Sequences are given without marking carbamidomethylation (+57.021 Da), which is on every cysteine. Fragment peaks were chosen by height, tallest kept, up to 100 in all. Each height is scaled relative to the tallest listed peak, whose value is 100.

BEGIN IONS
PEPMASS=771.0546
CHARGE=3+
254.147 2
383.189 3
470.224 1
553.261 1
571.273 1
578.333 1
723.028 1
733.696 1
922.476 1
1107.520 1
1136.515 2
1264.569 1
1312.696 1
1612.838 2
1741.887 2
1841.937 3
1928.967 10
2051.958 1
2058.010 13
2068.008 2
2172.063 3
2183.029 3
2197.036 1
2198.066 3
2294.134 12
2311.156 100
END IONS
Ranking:
1. [Delta:H(2)C(2)]-INESTQNWHQLENIGNFIK (prob. 0.85)
2. other (prob. 0.15)
Mass error: +1.2 ppm
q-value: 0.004
From protein: Calponin-1 (CNN1, P51911)
Measured neutral mass: 2310.142 Da
What each peak is:
2311.16 precursor
2058.01 y17
1928.97 y16
2172.06 y18
1841.94 y15
383.19 b3
1136.52 b9
1612.84 y13
254.15 b2
2051.96 b17
578.33 y5
1264.57 b10
1312.70 y11
470.22 b4
553.26 b5-H2O
571.27 b5

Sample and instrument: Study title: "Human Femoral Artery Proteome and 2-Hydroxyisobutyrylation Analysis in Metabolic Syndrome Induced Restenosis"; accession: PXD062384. Organism of origin: Homo sapiens. Protease: trypsin. MS used: timsTOF Pro. Note that fragments of known charge are reported as if singly charged.